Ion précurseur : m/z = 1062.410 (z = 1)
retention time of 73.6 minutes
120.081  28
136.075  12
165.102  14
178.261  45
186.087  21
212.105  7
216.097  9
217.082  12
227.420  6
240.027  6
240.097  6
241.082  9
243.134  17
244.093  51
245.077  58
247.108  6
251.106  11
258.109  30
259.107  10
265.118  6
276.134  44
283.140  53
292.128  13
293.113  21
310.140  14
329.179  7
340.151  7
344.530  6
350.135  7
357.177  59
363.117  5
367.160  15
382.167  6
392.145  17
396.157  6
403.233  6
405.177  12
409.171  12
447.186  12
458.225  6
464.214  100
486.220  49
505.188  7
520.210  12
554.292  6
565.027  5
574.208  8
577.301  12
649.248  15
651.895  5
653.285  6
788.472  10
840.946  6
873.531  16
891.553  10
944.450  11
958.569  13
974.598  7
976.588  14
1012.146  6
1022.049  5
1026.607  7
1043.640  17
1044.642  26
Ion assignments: 251.106: y2, 245.077: b2, 392.145: b3, 520.210: b4, 649.248: b5, 396.157: y3-H2O, 217.082: a2, 120.081: F immonium, 136.075: Y immonium
Rank 1: DEFQEYTM, high
Mods: none | Formula: C46H63N9O18S | Cleavages seen: 5 of 7 | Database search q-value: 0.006 | From protein: Protein Churchill (CHURC1, Q8WUH1) | Protein positions: 79-86 | Organism: Homo sapiens | Stretches of unproven order: D1-E2, T7-M8
Likely also present: NELEIPGQY/1 at m/z 1062.51, with 244.093: b2, 310.140: y2, 357.177: b3, 367.160: y3, 464.214: y4, 486.220: b4, 577.301: y5

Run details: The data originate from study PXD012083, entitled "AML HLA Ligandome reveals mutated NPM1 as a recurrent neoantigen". Biological source: Homo sapiens. Conditions of this sample: clinical group: acute myeloid leukemia; extract: HLA-bound peptides (immunoprecipitation). Digestion: none; peptides measured without protease treatment. The method of fragmentation was HCD.